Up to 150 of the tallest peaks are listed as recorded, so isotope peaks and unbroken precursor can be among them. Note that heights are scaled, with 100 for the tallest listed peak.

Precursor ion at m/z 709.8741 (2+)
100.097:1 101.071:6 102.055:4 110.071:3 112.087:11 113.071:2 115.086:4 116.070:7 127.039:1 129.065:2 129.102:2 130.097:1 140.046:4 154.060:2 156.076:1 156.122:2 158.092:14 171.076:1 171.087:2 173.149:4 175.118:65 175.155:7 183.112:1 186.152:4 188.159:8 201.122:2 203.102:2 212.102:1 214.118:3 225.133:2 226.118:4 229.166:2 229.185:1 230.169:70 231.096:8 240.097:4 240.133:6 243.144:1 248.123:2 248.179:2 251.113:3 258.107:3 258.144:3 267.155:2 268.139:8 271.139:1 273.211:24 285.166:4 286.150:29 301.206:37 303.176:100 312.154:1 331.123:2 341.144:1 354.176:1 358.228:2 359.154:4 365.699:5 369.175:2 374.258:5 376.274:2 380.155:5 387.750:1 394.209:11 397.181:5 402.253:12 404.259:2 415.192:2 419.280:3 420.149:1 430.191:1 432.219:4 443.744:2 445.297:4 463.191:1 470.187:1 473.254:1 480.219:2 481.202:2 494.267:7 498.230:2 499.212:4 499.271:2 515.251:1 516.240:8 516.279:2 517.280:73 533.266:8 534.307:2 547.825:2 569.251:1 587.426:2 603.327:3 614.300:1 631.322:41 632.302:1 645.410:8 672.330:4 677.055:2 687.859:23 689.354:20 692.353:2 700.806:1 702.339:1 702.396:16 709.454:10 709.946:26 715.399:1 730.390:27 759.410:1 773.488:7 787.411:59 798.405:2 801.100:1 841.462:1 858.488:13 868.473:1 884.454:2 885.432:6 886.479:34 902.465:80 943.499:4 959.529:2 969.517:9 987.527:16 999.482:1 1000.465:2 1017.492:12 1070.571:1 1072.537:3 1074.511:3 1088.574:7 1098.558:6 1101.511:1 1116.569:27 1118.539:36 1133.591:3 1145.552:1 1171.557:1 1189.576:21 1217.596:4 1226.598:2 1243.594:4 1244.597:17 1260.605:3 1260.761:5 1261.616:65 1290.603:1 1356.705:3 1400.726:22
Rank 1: [TMT6plex]-ATDNVGVTEQR
Probability correct: 99%
Mass error: -1.9 ppm
Matched intensity: 70%
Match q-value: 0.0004
From protein: Uncharacterized protein (NEMVEDRAFT_v1g209643, A7SBC1)
Organism: Nematostella vectensis
Neutral mass: 1417.734 Da
Stretches of unproven order: none
Fragment annotation: 101.071 -> imm Q | 102.055 -> imm E | 112.087 -> imm R-NH3 | 158.092 -> y1-NH3 | 175.118 -> y1 | 183.112 -> internal VT-H2O | 201.122 -> internal VT | 203.102 -> internal TE-CO | 214.118 -> internal NV | 230.169 -> cleaved tag | 231.096 -> internal TE | 240.097 -> internal EQ-H2O | 240.133 -> internal GVT-H2O | 258.107 -> internal EQ | 258.144 -> internal GVT | 271.139 -> internal NVG | 273.211 -> a1 | 285.166 -> y2-H2O | 286.150 -> y2-NH3 | 301.206 -> b1 | 303.176 -> y2 | 331.123 -> internal TDN | 341.144 -> internal TEQ-H2O | 359.154 -> internal TEQ | 374.258 -> a2 | 402.253 -> b2 | 415.192 -> y3-NH3 | 430.191 -> internal TDNV | 432.219 -> y3 | 499.271 -> b3-H2O | 515.251 -> y4-H2O | 516.240 -> y4-NH3 | 517.280 -> b3 | 533.266 -> y4 | 603.327 -> a4 | 614.300 -> b4-NH3 | 631.322 -> b4 | 672.330 -> y6-NH3 | 689.354 -> y6 | 702.396 -> a5 | 730.390 -> b5 | 787.411 -> b6 | 858.488 -> a7 | 868.473 -> b7-H2O | 884.454 -> y8-H2O | 885.432 -> y8-NH3 | 886.479 -> b7 | 902.465 -> y8 | 959.529 -> a8 | 969.517 -> b8-H2O | 987.527 -> b8 | 999.482 -> y9-H2O | 1000.465 -> y9-NH3 | 1017.492 -> y9 | 1088.574 -> a9 | 1098.558 -> b9-H2O | 1101.511 -> y10-NH3 | 1116.569 -> b9 | 1118.539 -> y10

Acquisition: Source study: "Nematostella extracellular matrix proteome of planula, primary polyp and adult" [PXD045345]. Sample organism: Nematostella vectensis. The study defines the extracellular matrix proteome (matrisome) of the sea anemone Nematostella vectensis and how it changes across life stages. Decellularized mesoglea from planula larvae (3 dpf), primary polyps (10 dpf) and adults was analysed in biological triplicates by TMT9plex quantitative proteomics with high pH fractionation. Recorded for this sample: material: decellularized mesoglea (extracellular matrix). Enzyme used for proteolysis: trypsin. The measurements were made on Q Exactive.